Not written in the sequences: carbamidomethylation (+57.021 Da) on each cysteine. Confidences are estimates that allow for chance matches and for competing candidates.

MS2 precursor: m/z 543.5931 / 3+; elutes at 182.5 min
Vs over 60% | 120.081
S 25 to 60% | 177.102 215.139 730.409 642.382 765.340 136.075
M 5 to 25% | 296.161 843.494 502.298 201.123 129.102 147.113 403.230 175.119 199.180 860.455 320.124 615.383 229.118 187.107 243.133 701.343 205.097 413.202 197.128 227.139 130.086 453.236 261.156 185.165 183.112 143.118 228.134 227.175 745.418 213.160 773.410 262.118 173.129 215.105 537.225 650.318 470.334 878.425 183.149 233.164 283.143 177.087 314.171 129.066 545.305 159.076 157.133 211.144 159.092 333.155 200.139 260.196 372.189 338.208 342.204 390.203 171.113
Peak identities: y1 147.113, y2 261.156, y3 390.203, y4 537.225, y5 650.318, y6 765.340, y7 878.425, b2 205.097, b3 320.124, y1-H2O 129.102, y1-NH3 130.086, y3-H2O 372.189, y6-CH4SO 701.343, a2 177.102, internal FNA 333.155, internal LDL 342.204, F immonium 120.081
Proposed peptides:
1. GFDVFNALDLM[Oxidation]ENK, very high
Mass error: +1.4 ppm; Share of listed intensity explained: 34%; Residues the ladder does not order: G1-F2, V4-A7

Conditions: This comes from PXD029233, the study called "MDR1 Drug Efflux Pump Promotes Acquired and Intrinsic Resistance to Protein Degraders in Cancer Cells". The sample derives from Homo sapiens. Recorded for this sample: strain: SUM159; material: cancer cells; resistance: MZ1-resistant; extract: total proteome. Cleaved with trypsin. Fragmentation used: HCD.